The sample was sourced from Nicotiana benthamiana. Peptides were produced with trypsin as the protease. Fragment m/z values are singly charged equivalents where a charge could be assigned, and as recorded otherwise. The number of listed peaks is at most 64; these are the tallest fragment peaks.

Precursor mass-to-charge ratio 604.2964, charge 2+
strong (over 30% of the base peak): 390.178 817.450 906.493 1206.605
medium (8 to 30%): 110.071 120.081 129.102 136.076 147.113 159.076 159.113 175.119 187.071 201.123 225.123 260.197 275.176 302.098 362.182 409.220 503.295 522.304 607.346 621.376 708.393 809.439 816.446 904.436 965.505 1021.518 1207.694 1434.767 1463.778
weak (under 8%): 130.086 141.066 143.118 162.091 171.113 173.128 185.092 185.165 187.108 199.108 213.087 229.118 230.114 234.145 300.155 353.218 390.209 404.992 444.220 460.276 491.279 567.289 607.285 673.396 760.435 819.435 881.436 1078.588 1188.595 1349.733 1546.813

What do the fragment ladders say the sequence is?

Precursor m/z 604.2964, charge 2+, neutral mass 1206.578 Da.

y series read C-terminus first; origin at water plus a proton (19.018):
y1 147.113: +128.095 = K
y2 260.197: +113.084 = L/I
y4 460.276: +200.079 = maybe A + E; order not shown
y5 607.346: +147.070 = F
y6 708.393: +101.047 = T
y7 809.439: +101.046 = T
y8 906.493: +97.054 = P
y9 1021.518: +115.025 = D
Gap from the last y ion to MH+: 186.07 = maybe W, or A + D, or E + G; order not shown

b series, reading in from the N-terminus, initial value a proton (1.007):
b? 187.071: +186.064 = maybe W, or A + D, or E + G; order not shown
b? 302.098: +115.027 = D

Together the steps give (186.064 Da)DPTTF(200.079 Da)LK, with each open stretch written as its mass. Each L may be isoleucine.

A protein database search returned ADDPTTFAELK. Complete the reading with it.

AD weighs 186.064, for the gap of 186.064.
AE weighs 200.080, for the gap of 200.079.
The peptide's calculated mass is 1206.577 Da.

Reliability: 99%
Assignments: 120.081 -> imm(F), 129.102 -> y_1-H2O, 130.086 -> y_1-NH3, 147.113 -> y_1, 159.076 -> a_2, 187.071 -> b_2, 260.197 -> y_2, 300.155 -> internal PTT, 302.098 -> b_3, 460.276 -> y_4, 607.346 -> y_5, 708.393 -> y_6, 809.439 -> y_7, 906.493 -> y_8, 1021.518 -> y_9